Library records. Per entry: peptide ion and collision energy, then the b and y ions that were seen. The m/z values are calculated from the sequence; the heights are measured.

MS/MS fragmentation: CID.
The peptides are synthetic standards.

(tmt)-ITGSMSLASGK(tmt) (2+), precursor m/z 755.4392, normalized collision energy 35
343.254 : 43 = b1
376.276 : 29 = y1
433.297 : 23 = y2
444.302 : 18 = b2
461.765 : 2 = y7²⁺
501.323 : 10 = b3
505.281 : 5 = y8²⁺
520.329 : 42 = y3
584.316 : 1 = y10²⁺
588.355 : 27 = b4
591.366 : 50 = y4
704.450 : 21 = y5
719.396 : 20 = b5
791.482 : 29 = y6
806.428 : 30 = b6
919.512 : 27 = b7
922.523 : 19 = y7
990.549 : 36 = b8
1009.555 : 20 = y8
1066.576 : 31 = y9
1077.581 : 21 = b9
1134.603 : 12 = b10
1167.624 : 100 = y10

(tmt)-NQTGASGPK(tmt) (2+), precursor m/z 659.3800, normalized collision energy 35
309.195 : 1 = y4²⁺
344.213 : 55 = b1
344.713 : 22 = y5²⁺
373.224 : 2 = y6²⁺
376.276 : 26 = y1
472.272 : 83 = b2
473.328 : 78 = y2
530.350 : 78 = y3
573.319 : 80 = b3
617.382 : 85 = y4
630.341 : 73 = b4
688.419 : 30 = y5
701.378 : 63 = b5
745.441 : 99 = y6
788.410 : 71 = b6
845.431 : 65 = b7
846.488 : 100 = y7
942.484 : 9 = b8
974.547 : 32 = y8

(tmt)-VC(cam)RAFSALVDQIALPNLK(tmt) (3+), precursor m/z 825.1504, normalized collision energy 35
350.731 : 6 = y4²⁺
376.276 : 5 = y1
407.273 : 2 = y5²⁺
489.269 : 4 = b2
511.276 : 1 = b7²⁺
567.818 : 6 = b8²⁺
603.403 : 5 = y3
617.352 : 5 = b9²⁺
674.866 : 67 = b10²⁺
700.456 : 100 = y4
738.895 : 31 = b11²⁺
795.437 : 37 = b12²⁺
813.540 : 12 = y5
830.956 : 34 = b13²⁺
879.522 : 2 = y14²⁺
884.577 : 24 = y6
887.498 : 63 = b14²⁺
936.024 : 1 = b15²⁺
993.091 : 1 = y16²⁺
997.661 : 4 = y7
1021.545 : 1 = b7
1049.588 : 5 = b17²⁺
1125.719 : 9 = y8
1134.629 : 2 = b8
1233.698 : 3 = b9
1240.746 : 2 = y9
1348.724 : 2 = b10
1476.783 : 1 = b11
1660.904 : 1 = b13
1773.988 : 3 = b14

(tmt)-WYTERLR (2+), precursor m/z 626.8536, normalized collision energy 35
288.203 : 31 = y2
416.250 : 38 = b1
444.304 : 54 = y3
483.256 : 38 = b5²⁺
539.798 : 35 = b6²⁺
573.347 : 19 = y4
579.313 : 27 = b2
674.394 : 15 = y5
680.361 : 15 = b3
809.403 : 100 = b4
837.458 : 35 = y6
965.504 : 19 = b5
1078.588 : 38 = b6

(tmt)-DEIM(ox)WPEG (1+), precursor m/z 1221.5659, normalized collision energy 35
345.197 : 4 = b1
474.240 : 24 = b2
488.214 : 1 = y4
587.324 : 40 = b3
734.359 : 65 = b4
920.439 : 100 = b5
1017.491 : 3 = b6
1146.534 : 23 = b7

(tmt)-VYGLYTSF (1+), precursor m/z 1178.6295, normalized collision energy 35
329.239 : 2 = b1
492.302 : 25 = b2
549.323 : 41 = b3
662.407 : 84 = b4
825.471 : 100 = b5
850.398 : 11 = y7
926.518 : 89 = b6
1013.551 : 64 = b7

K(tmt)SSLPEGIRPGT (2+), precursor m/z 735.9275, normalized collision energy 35
274.140 : 4 = y3
300.677 : 1 = y6²⁺
413.725 : 4 = y8²⁺
430.241 : 4 = y4
445.297 : 5 = b2
464.769 : 3 = b7²⁺
521.311 : 1 = b8²⁺
532.329 : 7 = b3
543.325 : 1 = y5
599.361 : 100 = b9²⁺
600.346 : 77 = y6
645.413 : 35 = b4
647.888 : 5 = b10²⁺
676.398 : 42 = b11²⁺
729.389 : 3 = y7
826.442 : 22 = y8
871.509 : 57 = b6
928.530 : 6 = b7
939.526 : 4 = y9
1026.558 : 8 = y10
1041.614 : 11 = b8
1113.590 : 4 = y11
1197.715 : 1 = b9

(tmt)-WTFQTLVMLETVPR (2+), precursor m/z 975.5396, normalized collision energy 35
272.172 : 1 = y2
371.240 : 2 = y3
416.250 : 23 = b1
472.288 : 22 = y4
517.297 : 19 = b2
601.330 : 10 = y5
664.366 : 14 = b3
714.414 : 12 = y6
717.395 : 1 = y12²⁺
767.919 : 1 = y13²⁺
792.424 : 29 = b4
845.455 : 35 = y7
893.472 : 28 = b5
944.523 : 100 = y8
1006.556 : 27 = b6
1057.607 : 20 = y9
1105.624 : 43 = b7
1158.655 : 31 = y10
1236.665 : 22 = b8
1286.714 : 23 = y11
1349.749 : 10 = b9
1433.782 : 27 = y12
1478.792 : 16 = b10
1534.830 : 39 = y13
1579.839 : 3 = b11
1775.960 : 4 = b13

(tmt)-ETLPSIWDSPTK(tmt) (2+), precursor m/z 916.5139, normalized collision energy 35
359.213 : 10 = b1
376.276 : 15 = y1
460.260 : 25 = b2
477.323 : 3 = y2
573.345 : 48 = b3
574.376 : 22 = y3
630.345 : 4 = y9²⁺
661.408 : 99 = y4
670.397 : 7 = b4
686.887 : 3 = y10²⁺
737.411 : 3 = y11²⁺
757.429 : 13 = b5
776.435 : 15 = y5
870.513 : 27 = b6
962.514 : 35 = y6
1056.593 : 9 = b7
1075.599 : 7 = y7
1162.631 : 6 = y8
1171.620 : 96 = b8
1258.652 : 15 = b9
1259.683 : 100 = y9
1355.704 : 2 = b10
1372.767 : 9 = y10
1456.752 : 7 = b11
1473.815 : 8 = y11

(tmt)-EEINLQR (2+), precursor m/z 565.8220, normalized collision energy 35
175.119 : 22 = y1
303.178 : 6 = y2
322.198 : 1 = y5²⁺
359.213 : 31 = b1
386.719 : 3 = y6²⁺
416.262 : 13 = y3
488.255 : 97 = b2
530.305 : 20 = y4
601.339 : 38 = b3
643.389 : 58 = y5
715.382 : 100 = b4
772.431 : 44 = y6
828.466 : 70 = b5
956.525 : 76 = b6